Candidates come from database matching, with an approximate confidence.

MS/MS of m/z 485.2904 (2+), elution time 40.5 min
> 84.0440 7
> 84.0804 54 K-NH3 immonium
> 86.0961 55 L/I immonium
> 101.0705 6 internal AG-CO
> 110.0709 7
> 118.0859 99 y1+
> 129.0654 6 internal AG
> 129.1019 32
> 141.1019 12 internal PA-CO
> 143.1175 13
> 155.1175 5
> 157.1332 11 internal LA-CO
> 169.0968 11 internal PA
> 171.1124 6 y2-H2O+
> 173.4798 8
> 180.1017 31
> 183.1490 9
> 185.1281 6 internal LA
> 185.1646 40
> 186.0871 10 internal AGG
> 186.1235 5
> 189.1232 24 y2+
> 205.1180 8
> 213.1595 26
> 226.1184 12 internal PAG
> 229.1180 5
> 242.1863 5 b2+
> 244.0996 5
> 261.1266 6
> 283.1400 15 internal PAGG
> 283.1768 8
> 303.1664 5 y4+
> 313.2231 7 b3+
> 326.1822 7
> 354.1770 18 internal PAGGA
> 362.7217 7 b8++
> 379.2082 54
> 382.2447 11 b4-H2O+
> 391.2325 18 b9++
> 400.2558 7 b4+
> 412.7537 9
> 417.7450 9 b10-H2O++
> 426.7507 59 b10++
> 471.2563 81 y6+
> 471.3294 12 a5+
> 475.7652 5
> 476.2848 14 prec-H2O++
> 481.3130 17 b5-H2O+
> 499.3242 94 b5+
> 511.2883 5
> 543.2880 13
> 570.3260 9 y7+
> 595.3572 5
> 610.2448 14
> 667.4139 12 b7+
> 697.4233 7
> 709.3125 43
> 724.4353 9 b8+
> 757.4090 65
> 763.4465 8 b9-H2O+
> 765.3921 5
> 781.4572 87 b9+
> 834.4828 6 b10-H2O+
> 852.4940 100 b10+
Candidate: KLASVPAGGAV
Match confidence: 0.99
Not ruled out: none close
Chemical formula: C43H76N12O13; Monoisotopic mass: 968.5655 Da; Intensity explained: 67%; Backbone bonds with an ion: 8 of 10; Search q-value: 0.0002; Measured neutral mass: 968.566 Da; Order taken from the database: K1-L2, P6-A7

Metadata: Taxon: Homo sapiens. Experimental condition: run type: fraction series; strain: SK-N-MC expressing HLA-A*02:01; material: cells; health: Ewing sarcoma; treatment: interferon gamma; dose: 100 IU/mL; time: 24 h; extract: HLA class I peptides (bb7.2 immunoprecipitation); fraction: 3. Keep in mind that nobody digested this sample with a protease before measuring it. Mass spectrometer: Orbitrap Fusion. Fragmentation method: HCD.